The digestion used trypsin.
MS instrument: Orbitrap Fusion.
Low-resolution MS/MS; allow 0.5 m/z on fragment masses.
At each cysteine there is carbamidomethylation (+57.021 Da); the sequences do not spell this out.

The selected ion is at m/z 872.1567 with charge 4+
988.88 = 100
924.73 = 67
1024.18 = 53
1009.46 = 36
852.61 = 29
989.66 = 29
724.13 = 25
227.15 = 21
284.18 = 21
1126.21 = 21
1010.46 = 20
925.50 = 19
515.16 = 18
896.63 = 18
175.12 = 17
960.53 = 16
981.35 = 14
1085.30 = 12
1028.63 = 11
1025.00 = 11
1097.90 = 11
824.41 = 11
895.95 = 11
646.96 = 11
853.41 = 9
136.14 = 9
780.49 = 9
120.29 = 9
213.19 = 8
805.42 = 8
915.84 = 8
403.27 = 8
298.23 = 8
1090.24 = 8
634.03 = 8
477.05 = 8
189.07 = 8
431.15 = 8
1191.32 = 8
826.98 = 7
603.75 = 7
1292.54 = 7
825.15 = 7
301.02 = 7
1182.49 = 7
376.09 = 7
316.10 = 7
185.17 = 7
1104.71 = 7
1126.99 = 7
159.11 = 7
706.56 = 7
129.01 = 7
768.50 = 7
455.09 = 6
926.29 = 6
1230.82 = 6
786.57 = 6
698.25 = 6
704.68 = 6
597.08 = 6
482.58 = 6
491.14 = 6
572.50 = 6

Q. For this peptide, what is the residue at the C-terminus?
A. The residue is arginine (R).

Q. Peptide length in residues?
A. 34 amino acid residues.

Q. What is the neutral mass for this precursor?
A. Taking the proton mass 1.00728 off the m/z and then multiplying by 4 gives 3484.598 Da.

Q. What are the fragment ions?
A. y1 = 175.12; y9 = 1028.63; y13^2+ = 724.13; y14^2+ = 780.49; y16^2+ = 852.61; y17^2+ = 895.95; y18^2+ = 924.73; y20^2+ = 988.88; y21^2+ = 1024.18; y22^2+ = 1097.90; y23^2+ = 1126.21; b7 = 805.42; b7^2+ = 403.27; b9 = 1009.46; b12 = 1292.54; b12^2+ = 646.96; a2 = 189.07; a9 = 981.35; y4 or y9^2+ = 515.16; immonium F = 120.29; b9 isotope = 1010.46

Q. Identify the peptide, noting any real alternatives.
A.
#1 SESERSEGFPEGFAGAGSGSLSSEDAAELEALRR: 0.99

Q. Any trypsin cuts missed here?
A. 2 found, after R5 and R33.

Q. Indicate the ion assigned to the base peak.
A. m/z 988.88: y20^2+, the last 20 residues (GAGSGSLSSEDAAELEALRR), charge 2+.